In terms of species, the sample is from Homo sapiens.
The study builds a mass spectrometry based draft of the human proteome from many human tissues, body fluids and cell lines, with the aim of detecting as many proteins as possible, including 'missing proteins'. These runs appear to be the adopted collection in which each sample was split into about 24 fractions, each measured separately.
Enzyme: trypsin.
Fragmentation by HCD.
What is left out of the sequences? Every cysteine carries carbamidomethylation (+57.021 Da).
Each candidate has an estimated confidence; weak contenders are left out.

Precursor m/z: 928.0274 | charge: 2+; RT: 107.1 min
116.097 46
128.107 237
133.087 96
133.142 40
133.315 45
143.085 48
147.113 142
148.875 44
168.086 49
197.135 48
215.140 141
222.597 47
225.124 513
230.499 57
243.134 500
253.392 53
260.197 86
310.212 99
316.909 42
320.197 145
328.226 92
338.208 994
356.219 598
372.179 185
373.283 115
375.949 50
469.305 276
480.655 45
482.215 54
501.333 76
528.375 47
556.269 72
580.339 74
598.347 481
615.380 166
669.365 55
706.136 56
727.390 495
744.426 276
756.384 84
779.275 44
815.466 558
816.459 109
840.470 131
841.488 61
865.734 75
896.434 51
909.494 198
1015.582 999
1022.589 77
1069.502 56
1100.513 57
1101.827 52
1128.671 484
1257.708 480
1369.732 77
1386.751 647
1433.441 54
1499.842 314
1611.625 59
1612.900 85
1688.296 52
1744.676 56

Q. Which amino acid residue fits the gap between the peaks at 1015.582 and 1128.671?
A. The observed gap, 113.089, agrees with the residue mass of leucine or isoleucine (L/I), 113.084.

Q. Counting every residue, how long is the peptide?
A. 16 amino acid residues.

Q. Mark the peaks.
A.
y1 147.113
y2 260.197
y3 373.283
y5 615.380
y6 744.426
y7 815.466
y9 1015.582
y10 1128.671
y11 1257.708
y12 1386.751
y13 1499.842
y14 1612.900
b2 243.134
b3 356.219
b4 469.305
b5 598.347
b6 727.390
b7 840.470
y12-NH3 1369.732
b2-H2O 225.124
b3-H2O 338.208
b5-H2O 580.339
b8-H2O 909.494
b9-H2O 1022.589
a1 128.107
a2 215.140
a3 328.226
internal LEE 372.179

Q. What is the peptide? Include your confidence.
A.
1) [Acetyl]-LSLLEELSLAENQLLK [99%]

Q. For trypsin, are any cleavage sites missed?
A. The peptide contains none.

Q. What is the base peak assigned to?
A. m/z 1015.582, ion y9, the last 9 residues (SLAENQLLK), charge 1+.